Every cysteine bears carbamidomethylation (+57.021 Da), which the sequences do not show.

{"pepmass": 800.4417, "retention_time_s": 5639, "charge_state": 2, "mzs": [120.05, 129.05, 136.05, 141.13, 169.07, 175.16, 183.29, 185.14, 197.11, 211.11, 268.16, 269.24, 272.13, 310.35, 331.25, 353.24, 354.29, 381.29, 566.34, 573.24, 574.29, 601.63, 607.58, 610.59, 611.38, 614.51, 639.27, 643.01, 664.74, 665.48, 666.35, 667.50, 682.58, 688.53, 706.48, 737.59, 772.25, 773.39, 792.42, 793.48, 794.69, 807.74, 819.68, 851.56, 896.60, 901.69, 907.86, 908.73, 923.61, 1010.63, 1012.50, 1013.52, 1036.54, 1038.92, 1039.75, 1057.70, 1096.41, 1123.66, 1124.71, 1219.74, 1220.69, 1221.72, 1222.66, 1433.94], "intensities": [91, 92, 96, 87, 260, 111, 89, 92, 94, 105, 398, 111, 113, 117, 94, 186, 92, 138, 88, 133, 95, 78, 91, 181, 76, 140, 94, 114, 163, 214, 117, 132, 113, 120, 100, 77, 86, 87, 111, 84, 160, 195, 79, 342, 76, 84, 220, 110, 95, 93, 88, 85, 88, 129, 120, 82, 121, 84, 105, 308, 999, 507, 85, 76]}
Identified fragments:
| m/z | ion |
|---|---|
| 175.16 | y1 +R |
| 1219.74 | y11 |
| 610.59 | y11^2+ |
| 169.07 | b2 +AP |
| 268.16 | b3 +V |
| 381.29 | b4 +L |
| 601.63 | y11-H2O^2+ |
| 141.13 | a2 |
| 353.24 | a4 |
| 120.05 | Imm-F |
What it could be:
1. APVLPSLEEAFALSR | very likely, 90%
Elemental formula: C73H118N18O22 | Calculated mass: 1598.8668 Da | Protein match: Uncharacterized protein (TGME49_251590, S8GA80) | Protein positions: 605-619

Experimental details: The biological material was derived from Toxoplasma gondii. Protein cleavage by trypsin. Instrument: Orbitrap Eclipse. The fragment scans are low resolution (about ±0.5 m/z).